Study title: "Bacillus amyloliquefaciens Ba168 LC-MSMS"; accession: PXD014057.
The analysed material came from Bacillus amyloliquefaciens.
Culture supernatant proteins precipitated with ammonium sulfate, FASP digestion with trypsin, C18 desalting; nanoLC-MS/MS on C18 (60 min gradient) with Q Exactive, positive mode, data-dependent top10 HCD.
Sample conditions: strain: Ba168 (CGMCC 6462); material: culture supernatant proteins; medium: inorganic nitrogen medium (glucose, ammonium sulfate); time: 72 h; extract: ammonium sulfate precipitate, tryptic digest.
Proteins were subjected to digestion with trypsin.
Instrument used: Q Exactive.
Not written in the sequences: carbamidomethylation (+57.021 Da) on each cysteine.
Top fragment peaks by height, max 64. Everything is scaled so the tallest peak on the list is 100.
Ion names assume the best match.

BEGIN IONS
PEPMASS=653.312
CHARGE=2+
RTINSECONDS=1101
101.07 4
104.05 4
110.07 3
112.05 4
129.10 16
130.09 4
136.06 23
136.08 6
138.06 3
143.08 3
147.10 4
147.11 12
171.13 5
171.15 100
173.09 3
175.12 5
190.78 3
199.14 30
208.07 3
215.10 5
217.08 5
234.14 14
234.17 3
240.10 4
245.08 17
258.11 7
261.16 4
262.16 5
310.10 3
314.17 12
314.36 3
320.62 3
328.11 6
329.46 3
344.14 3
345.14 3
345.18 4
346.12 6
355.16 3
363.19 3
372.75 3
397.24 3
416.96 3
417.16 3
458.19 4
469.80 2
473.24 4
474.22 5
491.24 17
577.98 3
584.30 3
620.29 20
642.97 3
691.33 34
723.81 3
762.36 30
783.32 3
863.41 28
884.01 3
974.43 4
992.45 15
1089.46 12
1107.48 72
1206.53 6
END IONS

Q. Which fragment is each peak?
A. 147.11: y1 +K | 234.14: y2 +S | 363.19: y3 +E | 491.24: y4 +Q | 620.29: y5 +E | 691.33: y6 +A | 762.36: y7 +A | 863.41: y8 +T | 992.45: y9 +E | 1107.48: y10 +D | 1206.53: y11 +V | 199.14: b2 +VV | 314.17: b3 +D | 129.10: y1-H2O | 130.09: y1-NH3 | 345.18: y3-H2O | 473.24: y4-H2O | 474.22: y4-NH3 | 974.43: y9-H2O | 1089.46: y10-H2O | 171.15: a2 | 173.09: int. TA | 215.10: int. VD | 217.08: int. ES | 240.10: int. EQ-H2O | 245.08: int. DE | 258.11: int. EQ | 328.11: int. DET-H2O | 344.14: int. VDE | 345.14: int. QES | 346.12: int. DET | 417.16: int. DETA | 458.19: int. AEQE | 101.07: immonium Q

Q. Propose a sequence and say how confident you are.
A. VVDETAAEQESK
P(correct): 0.99

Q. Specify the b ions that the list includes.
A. b2 and b3.

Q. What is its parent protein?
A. UDP-N-acetylglucosamine 1-carboxyvinyltransferase (murA, A0AAP7TBQ2), residues 417 to 428.

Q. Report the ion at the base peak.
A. mz=171.15; ion=a2; description=the first 2 residues (VV), charge 1+, minus CO

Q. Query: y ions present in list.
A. y1, y2, y3, y4, y5, y6, y7, y8, y9, y10 and y11.